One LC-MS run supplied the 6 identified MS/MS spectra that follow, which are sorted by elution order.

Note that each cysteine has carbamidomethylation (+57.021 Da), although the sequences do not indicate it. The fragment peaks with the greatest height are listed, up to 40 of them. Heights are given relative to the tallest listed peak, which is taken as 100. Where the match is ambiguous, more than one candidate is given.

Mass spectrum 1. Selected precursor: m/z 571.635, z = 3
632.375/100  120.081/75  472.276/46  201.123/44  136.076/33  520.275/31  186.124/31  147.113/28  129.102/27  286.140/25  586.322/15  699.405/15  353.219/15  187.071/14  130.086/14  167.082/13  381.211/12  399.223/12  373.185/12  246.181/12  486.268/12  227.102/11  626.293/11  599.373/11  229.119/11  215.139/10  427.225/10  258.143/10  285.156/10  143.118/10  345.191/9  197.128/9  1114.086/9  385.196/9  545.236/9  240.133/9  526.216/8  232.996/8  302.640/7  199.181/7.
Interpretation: EMGLNVELQINPEVK
Match confidence: strong, 90%
Calculated monoisotopic mass: 1711.8815 Da
Measured neutral mass: 1711.883 Da
Explained peaks: {"129.102": "y1-H2O", "130.086": "y1-NH3", "147.113": "y1", "246.181": "y2", "472.276": "y4", "545.236": "b5", "586.322": "y5", "626.293": "b6-H2O", "699.405": "y6"}

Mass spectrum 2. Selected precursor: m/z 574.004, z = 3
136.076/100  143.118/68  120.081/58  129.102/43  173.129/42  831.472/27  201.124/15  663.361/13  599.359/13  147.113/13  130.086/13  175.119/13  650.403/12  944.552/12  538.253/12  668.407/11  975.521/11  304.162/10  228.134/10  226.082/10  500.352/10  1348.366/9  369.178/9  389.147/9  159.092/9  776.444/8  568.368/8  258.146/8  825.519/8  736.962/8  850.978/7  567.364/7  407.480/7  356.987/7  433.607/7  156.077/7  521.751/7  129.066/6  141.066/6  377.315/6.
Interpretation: SRPLLTYILNM[Oxidation]VRK
Match confidence: strong, 90%
Calculated monoisotopic mass: 1718.9865 Da
Measured neutral mass: 1718.990 Da
Explained peaks: {"129.102": "y1-H2O", "130.086": "y1-NH3", "136.076": "immonium Y", "147.113": "y1", "567.364": "b5", "599.359": "y5-CH4SO", "650.403": "b6-H2O", "663.361": "y5", "668.407": "b6", "776.444": "y6", "831.472": "b7", "944.552": "b8"}

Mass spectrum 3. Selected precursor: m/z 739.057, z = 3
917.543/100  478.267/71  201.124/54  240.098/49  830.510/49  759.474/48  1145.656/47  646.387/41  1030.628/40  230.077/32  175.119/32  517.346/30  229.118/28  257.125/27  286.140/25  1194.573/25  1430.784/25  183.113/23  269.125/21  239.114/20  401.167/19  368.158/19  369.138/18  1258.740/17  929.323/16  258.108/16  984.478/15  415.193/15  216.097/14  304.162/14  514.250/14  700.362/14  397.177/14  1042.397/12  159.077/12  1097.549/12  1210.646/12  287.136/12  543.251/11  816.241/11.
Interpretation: ASQQQELGDLDLSALETLKR
Match confidence: very strong, 99%
Calculated monoisotopic mass: 2214.1492 Da
Measured neutral mass: 2214.149 Da
Explained peaks: {"159.077": "b2", "175.119": "y1", "183.113": "internal LS-H2O", "201.124": "internal LS", "216.097": "internal SQ", "229.118": "internal DL", "240.098": "internal QE-H2O", "257.125": "internal QQ", "258.108": "internal QE", "269.125": "b3-H2O", "286.140": "internal LGD", "287.136": "b3", "401.167": "internal GDLD", "415.193": "b4", "517.346": "y4", "543.251": "b5", "646.387": "y5", "759.474": "y6", "830.510": "y7", "917.543": "y8", "1030.628": "y9", "1145.656": "y10", "1258.740": "y11", "1430.784": "y13"}

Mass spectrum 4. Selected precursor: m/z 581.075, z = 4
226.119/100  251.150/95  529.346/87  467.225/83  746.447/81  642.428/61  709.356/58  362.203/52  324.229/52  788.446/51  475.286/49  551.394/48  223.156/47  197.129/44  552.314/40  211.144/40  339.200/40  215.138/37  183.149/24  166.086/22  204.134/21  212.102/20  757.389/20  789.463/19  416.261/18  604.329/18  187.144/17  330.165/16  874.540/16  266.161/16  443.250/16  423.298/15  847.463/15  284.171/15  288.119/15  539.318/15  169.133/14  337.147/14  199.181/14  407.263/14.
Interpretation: HLSELEPQITDALKPLEFIK
Match confidence: strong, 90%
Calculated monoisotopic mass: 2320.2678 Da
From protein: Ribosomal RNA small subunit methyltransferase G (rsmG, A0AAE7P8B5)
Species: Helicobacter pylori
Measured neutral mass: 2320.271 Da
Explained peaks: {"204.134": "y3²⁺", "223.156": "a2", "251.150": "b2", "288.119": "internal TDA", "330.165": "internal LSE", "339.200": "internal PQI", "407.263": "y3", "443.250": "internal LSEL", "467.225": "b4", "709.356": "b6", "746.447": "y6", "874.540": "y7"}

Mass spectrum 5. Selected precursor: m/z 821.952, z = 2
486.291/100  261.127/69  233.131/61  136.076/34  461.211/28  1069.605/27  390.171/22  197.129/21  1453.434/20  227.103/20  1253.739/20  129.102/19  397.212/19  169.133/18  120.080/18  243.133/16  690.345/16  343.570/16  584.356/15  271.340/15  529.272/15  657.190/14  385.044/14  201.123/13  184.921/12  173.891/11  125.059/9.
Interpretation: M[Oxidation]LEALLELEVPEIK
Match confidence: strong, 90%
Calculated monoisotopic mass: 1641.8899 Da
From protein: Transcription termination/antitermination protein NusA (nusA, P55977)
Species: Helicobacter pylori
Measured neutral mass: 1641.889 Da
Explained peaks: {"129.102": "y1-H2O", "197.129": "b2-CH4SO", "227.103": "internal PE", "233.131": "a2", "243.133": "internal LE", "261.127": "b2", "390.171": "b3", "397.212": "b4-CH4SO", "461.211": "b4", "486.291": "y4", "1069.605": "y9", "1253.739": "y11"}

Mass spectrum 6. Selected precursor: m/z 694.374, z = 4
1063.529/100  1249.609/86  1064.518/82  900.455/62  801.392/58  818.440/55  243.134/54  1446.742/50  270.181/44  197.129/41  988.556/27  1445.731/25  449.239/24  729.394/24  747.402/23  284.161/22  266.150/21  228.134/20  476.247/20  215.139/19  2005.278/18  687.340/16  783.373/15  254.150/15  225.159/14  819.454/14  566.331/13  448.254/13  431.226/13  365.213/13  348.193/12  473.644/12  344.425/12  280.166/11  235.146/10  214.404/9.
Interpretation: ATVQLAYAIGVIEPVSVYVNTHNTSK
Match confidence: strong, 90%
Calculated monoisotopic mass: 2773.4650 Da
From protein: S-adenosylmethionine synthase (metK, A0A0J8K189)
Species: Helicobacter pylori
Measured neutral mass: 2773.467 Da
Explained peaks: {"197.129": "internal PV", "215.139": "internal IE-CO", "228.134": "internal VQ", "243.134": "internal IE", "254.150": "b3-H2O", "266.150": "internal PVS-H2O", "270.181": "internal IGV", "284.161": "internal PVS", "348.193": "internal LAY", "431.226": "y4-H2O", "449.239": "y4", "476.247": "internal QLAY", "566.331": "b6-H2O", "687.340": "y6", "729.394": "b7-H2O", "747.402": "b7", "783.373": "y7-H2O", "801.392": "y7", "818.440": "b8", "900.455": "y8", "988.556": "b10", "1063.529": "y9", "1249.609": "y11", "1445.731": "y13"}

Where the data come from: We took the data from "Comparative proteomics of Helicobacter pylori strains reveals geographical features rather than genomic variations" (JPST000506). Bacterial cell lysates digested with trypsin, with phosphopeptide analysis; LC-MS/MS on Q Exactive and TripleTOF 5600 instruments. The sample: organism: Helicobacter pylori. For digestion, trypsin was used.